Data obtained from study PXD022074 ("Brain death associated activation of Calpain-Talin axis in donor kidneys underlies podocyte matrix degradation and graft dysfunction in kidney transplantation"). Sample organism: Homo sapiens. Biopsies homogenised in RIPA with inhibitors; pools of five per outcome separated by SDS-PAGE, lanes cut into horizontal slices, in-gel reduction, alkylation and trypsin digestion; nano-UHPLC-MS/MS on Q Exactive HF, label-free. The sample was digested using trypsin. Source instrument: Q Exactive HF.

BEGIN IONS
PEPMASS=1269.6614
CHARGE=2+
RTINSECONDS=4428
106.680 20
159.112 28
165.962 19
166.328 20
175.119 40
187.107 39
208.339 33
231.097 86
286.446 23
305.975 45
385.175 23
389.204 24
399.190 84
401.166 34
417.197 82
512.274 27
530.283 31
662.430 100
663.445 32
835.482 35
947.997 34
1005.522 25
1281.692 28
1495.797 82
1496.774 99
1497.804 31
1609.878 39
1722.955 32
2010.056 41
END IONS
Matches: no peptide assigned
Precursor neutral mass: 2537.308 Da